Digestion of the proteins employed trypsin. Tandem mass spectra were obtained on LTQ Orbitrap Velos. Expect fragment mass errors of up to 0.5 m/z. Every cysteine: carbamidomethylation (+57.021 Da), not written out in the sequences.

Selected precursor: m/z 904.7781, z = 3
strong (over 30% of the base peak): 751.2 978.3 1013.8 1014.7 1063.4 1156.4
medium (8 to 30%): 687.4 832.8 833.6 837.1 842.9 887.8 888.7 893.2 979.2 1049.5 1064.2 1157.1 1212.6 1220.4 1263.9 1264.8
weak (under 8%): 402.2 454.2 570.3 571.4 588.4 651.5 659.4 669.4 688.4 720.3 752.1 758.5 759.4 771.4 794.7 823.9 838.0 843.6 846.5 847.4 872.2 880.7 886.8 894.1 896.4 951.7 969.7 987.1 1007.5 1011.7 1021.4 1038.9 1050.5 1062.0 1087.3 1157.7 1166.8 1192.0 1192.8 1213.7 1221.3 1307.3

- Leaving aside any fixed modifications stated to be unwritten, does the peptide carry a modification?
  Modifications to report: none.

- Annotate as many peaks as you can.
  [(751.2, "y12++"), (832.8, "y13++"), (896.4, "y14++"), (978.3, "y15++"), (1013.8, "y16++"), (1063.4, "y17++"), (1156.4, "y18++"), (1220.4, "y20++"), (1263.9, "y21++"), (842.9, "y21+++"), (1307.3, "y22++"), (402.2, "b5"), (588.4, "b6"), (687.4, "b7"), (758.5, "b8"), (1049.5, "b10"), (1212.6, "b11"), (843.6, "b15++"), (570.3, "b6-H2O"), (669.4, "b7-H2O"), (887.8, "y14-H2O++ or y14-NH3++"), (571.4, "b6-H2O M+1"), (688.4, "b7 M+1"), (759.4, "b8 M+1"), (1050.5, "b10 M+1"), (1213.7, "b11 M+1")]

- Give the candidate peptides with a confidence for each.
  VSSGAWVAYQYPGYRGYQYVLER
Estimated probability: 0.99
Could also be: none in contention

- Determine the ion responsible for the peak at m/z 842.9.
  The ion observed at m/z 842.9 is y21+++. It represents the last 21 residues (SGAWVAYQYPGYRGYQYVLER), charge 3+.